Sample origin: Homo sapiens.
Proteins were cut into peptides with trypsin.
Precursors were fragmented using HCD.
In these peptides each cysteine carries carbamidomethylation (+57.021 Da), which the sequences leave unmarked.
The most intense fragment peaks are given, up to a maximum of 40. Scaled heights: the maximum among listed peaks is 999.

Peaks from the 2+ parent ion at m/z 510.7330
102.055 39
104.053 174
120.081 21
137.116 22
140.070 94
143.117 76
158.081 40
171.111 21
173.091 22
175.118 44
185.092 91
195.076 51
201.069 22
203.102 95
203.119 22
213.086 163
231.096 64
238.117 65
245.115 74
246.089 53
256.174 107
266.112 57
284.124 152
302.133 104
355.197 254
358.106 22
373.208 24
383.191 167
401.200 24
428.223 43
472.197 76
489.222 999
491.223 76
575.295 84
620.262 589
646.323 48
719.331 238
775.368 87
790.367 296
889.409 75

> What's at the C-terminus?
The residue is arginine (R).

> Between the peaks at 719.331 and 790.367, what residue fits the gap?
Observed difference: 71.036. Matching residue: alanine (A). Residue mass: 71.037.

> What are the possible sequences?
ETAVMPCGR
Probability correct: 99%

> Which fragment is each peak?
* 175.118 = y1 +R
* 489.222 = y4 +PCG
* 245.115 = y4++
* 620.262 = y5 +M
* 719.331 = y6 +V
* 790.367 = y7 +A
* 231.096 = b2 +ET
* 302.133 = b3 +A
* 401.200 = b4 +V
* 472.197 = y4-NH3
* 213.086 = b2-H2O
* 284.124 = b3-H2O
* 383.191 = b4-H2O
* 102.055 = a1
* 203.102 = a2
* 373.208 = a4
* 143.117 = int. AV-CO
* 171.111 = int. AV
* 173.091 = int. TA
* 104.053 = imm. M